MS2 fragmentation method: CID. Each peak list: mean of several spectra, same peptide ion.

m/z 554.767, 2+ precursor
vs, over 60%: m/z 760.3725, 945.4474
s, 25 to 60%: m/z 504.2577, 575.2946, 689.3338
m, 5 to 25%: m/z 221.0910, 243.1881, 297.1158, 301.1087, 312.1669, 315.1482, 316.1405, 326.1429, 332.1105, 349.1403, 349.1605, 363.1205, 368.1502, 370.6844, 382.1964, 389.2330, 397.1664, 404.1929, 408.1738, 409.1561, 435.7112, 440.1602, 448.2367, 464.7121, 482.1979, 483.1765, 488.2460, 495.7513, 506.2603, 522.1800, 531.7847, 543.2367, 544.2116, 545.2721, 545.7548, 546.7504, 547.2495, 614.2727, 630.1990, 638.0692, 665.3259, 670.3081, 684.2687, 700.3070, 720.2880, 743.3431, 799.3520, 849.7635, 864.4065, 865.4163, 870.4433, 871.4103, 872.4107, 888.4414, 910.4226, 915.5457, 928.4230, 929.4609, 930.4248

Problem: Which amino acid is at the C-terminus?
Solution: Lysine, symbol K.

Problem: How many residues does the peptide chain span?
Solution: The peptide is 10 residues long.

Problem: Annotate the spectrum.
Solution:
* 221.0910 = b2
* 301.1087 = int NAD
* 349.1403 = b3
* 389.2330 = y3
* 435.7112 = y8-H2O^2
* 464.7121 = y9-NH3^2
* 504.2577 = y4
* 545.7548 = p-H2O^2
* 575.2946 = y5
* 689.3338 = y6
* 720.2880 = b7
* 743.3431 = y7-NH3
* 760.3725 = y7
* 871.4103 = y8-NH3
* 872.4107 = y8-NH3 13C
* 888.4414 = y8
* 928.4230 = y9-NH3
* 945.4474 = y9

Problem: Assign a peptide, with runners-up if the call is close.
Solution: YGQANADIEK, probability 99%

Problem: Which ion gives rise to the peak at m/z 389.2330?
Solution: Identity of m/z 389.2330: y3 - the last 3 residues (IEK), charge 1+.